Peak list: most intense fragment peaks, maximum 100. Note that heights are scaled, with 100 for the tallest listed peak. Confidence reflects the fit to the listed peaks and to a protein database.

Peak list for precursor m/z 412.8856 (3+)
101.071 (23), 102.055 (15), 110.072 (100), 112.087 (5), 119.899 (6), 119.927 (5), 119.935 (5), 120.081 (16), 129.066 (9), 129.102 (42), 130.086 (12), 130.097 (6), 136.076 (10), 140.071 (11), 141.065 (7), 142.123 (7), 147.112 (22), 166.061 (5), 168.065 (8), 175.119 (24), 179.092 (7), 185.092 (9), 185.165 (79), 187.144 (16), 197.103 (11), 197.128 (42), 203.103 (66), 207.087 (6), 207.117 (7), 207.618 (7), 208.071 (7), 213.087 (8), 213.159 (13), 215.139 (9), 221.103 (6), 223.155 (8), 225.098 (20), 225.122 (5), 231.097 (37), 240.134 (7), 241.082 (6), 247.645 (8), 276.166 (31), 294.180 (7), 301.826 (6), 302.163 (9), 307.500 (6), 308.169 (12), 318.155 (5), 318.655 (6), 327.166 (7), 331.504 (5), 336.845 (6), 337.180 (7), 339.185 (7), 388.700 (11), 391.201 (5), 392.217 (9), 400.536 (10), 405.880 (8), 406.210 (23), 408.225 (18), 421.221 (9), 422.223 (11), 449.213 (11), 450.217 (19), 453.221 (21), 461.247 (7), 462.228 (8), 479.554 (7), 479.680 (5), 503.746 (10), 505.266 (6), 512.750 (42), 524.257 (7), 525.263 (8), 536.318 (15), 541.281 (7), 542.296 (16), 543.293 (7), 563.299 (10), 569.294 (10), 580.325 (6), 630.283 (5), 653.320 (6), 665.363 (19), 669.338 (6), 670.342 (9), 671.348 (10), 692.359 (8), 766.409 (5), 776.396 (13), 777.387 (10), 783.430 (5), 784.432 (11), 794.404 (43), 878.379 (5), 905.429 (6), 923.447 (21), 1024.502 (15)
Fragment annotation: 147.112 -> y1 +K | 294.180 -> y2 +F | 408.225 -> y3 +N | 536.318 -> y4 +K | 665.363 -> y5 +E | 794.404 -> y6 +E | 923.447 -> y7 +E | 462.228 -> y7 2+ | 1024.502 -> y8 +T | 512.750 -> y8 2+ | 569.294 -> y9 2+ +I | 213.159 -> b2 +VI | 129.102 -> y1-H2O | 130.086 -> y1-NH3 | 391.201 -> y3-NH3 | 776.396 -> y6-H2O | 777.387 -> y6-NH3 | 388.700 -> y6-H2O 2+ | 905.429 -> y7-H2O | 453.221 -> y7-H2O 2+ | 503.746 -> y8-H2O 2+ | 406.210 -> b7-H2O 2+ | 185.165 -> a2 | 102.055 -> imm E | 120.081 -> imm F
Interpretation: VITEEEKNFK
Probability correct: 0.99
Modifications: none | Calculated monoisotopic mass: 1235.6398 Da | Mass error: -3.9 ppm | Matched intensity: 37% | Bonds covered: 9 of 9 | From protein: Large ribosomal subunit protein eL13 (RPL13, P26373) | Species: Homo sapiens | Neutral mass: 1235.635 Da | Stretches of unproven order: none

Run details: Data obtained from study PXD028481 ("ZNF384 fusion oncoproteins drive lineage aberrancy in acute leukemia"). organism=Homo sapiens. The proteins had been digested by trypsin. Fragment spectra were generated by HCD and measured on Q Exactive.